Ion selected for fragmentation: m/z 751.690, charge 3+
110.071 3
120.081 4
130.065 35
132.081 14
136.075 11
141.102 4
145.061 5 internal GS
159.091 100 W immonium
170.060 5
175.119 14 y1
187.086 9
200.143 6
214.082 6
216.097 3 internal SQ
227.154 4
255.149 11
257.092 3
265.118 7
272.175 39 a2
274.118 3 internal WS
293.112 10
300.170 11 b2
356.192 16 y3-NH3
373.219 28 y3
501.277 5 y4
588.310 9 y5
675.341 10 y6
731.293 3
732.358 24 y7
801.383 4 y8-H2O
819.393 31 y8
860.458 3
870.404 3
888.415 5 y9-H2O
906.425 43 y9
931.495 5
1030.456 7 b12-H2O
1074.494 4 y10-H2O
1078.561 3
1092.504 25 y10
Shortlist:
  WIAGSSGTGSGSIWSSGSSQPTR (0.90)
Elemental formula: C95H145N29O35 | Monoisotopic mass: 2252.0458 Da | Matched intensity: 72% | Backbone bonds with an ion: 10 of 22 | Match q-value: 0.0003 | Precursor neutral mass: 2252.048 Da

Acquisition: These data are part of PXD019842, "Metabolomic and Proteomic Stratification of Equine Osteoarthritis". organism=Equus caballus. Recorded for this sample: material: synovial fluid; extract: ProteoMiner depleted. Enzyme used for proteolysis: trypsin. Spectra were acquired on Q Exactive.